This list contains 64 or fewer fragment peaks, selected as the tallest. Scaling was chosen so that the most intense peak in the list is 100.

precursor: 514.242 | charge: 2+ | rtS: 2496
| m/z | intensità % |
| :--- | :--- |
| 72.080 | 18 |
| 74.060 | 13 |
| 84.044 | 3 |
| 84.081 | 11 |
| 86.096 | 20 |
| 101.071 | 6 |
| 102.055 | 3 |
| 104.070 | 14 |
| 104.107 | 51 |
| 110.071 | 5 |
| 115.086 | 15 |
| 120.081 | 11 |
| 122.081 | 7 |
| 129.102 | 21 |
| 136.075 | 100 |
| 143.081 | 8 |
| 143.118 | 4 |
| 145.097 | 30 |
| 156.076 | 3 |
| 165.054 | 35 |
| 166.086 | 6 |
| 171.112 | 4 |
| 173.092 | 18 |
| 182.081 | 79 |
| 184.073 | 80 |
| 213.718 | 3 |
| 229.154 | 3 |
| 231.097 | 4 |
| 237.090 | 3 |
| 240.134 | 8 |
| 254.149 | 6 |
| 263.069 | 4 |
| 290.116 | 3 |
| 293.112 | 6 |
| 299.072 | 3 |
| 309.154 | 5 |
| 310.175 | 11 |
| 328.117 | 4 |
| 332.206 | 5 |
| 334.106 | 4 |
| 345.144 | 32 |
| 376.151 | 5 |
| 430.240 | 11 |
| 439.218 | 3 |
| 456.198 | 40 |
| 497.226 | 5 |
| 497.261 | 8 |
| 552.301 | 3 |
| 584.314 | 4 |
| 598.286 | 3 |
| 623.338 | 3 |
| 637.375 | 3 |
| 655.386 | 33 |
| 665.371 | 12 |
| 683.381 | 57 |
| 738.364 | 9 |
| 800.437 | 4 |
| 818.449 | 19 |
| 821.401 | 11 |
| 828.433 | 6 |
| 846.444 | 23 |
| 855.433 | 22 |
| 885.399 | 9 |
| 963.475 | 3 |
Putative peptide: AAM[Oxidation]DALEKY
Posterior probability: 0.99
PTMs: oxidation on M3 | Theoretical neutral mass: 1026.4692 Da | Explained intensity: 31% | Protein: Ribonuclease 3 (DROSHA, Q9NRR4) | Precursor neutral mass: 1026.469 Da
Ion assignments: 84.044 -> imm. E-H2O, 84.081 -> imm. K-NH3, 86.096 -> imm. L/I, 102.055 -> imm. E, 115.086 -> a2, 136.075 -> imm. Y, 143.081 -> b2, 182.081 -> y1, 290.116 -> b3, 310.175 -> y2, 334.106 -> internal AM[Oxidation]D, 439.218 -> y3, 552.301 -> y4, 623.338 -> y5, 738.364 -> y6, 821.401 -> y7-CH4SO, 885.399 -> y7

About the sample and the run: Organisms in this study: Homo sapiens and Human immunodeficiency virus 1. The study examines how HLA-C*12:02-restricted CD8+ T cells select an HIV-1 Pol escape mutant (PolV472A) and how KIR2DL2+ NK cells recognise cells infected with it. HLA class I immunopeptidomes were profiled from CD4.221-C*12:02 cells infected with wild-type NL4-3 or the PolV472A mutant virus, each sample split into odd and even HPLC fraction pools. The sample: strain: CD4.221-C*12:02; material: B lymphoblastoid cells; treatment: HIV-1 NL4-3 infection; genotype: virus wild type; time: 3 days post infection; extract: HLA class I peptides (W6/32 immunoprecipitation); fraction: even fraction pool. A protease was not used on the sample before the peptides were measured. The mass spectrometer was Q Exactive HF.